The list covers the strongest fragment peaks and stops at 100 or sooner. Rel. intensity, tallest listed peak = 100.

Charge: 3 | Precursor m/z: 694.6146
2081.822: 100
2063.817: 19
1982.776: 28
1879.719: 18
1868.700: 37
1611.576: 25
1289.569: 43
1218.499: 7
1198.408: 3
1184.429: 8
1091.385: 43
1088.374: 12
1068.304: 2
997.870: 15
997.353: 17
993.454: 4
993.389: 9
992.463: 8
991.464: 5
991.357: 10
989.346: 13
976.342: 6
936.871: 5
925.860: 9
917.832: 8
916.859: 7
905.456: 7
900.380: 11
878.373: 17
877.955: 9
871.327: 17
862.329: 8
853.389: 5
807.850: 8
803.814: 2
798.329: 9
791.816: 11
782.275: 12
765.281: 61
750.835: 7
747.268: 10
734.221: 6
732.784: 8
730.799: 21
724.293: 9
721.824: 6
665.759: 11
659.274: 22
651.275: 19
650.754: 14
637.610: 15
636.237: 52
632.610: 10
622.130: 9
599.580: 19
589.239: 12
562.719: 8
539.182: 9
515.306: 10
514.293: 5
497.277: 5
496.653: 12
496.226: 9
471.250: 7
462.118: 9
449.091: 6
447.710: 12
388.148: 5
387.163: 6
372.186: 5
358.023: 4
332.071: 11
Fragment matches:
  636.237 y5
  765.281 y6 +E
  878.373 y7 +L
  991.464 y8 +L
  496.226 y8++
  730.799 y12++
  1611.576 y13 +C[Trioxidation]
  1868.700 y15 +KE
  1982.776 y16 +N
  471.250 b4
  782.275 b6 +C[Trioxidation]C[Carbamidomethyl]
  976.342 b8 +HG
  1091.385 b9 +D
  659.274 b11++ +LL
  803.814 b13++ +EC[Carbamidomethyl]
  387.163 y3-H2O
  388.148 y3-NH3
  747.268 y6-H2O
  925.860 y15-H2O++
  650.754 b11-NH3++
  2081.822 parent
  372.186 internal NKE
  449.091 internal C[Trioxidation]C[Carbamidomethyl]H
Putative peptide: VNKEC[Trioxidation]C[Carbamidomethyl]HGDLLEC[Carbamidomethyl]ADDR
Match confidence: good
Modifications: trioxidation on C5, carbamidomethylation on C6 and carbamidomethylation on C13; Elemental formula: C79H128N26O34S3; Intensity explained: 50%; Bonds covered: 11 of 16; Protein: Albumin (Alb, P07724); Precursor neutral mass: 2080.822 Da; Order not fixed by the main ion series: K3-E4, H7-G8, A14-R17

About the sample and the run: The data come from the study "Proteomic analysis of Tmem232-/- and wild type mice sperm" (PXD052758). The biological source of the sample is Mus musculus. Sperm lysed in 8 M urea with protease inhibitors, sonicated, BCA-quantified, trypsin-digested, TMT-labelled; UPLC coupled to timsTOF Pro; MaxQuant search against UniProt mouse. Experimental condition: material: sperm from caudal epididymis; time: 8 weeks old; multiplexed genotypes: Tmem232 knockout and wild type. Digested with trypsin. Spectrometer: timsTOF Pro. The software merged each recognised isotope cluster into one peak at charge 1.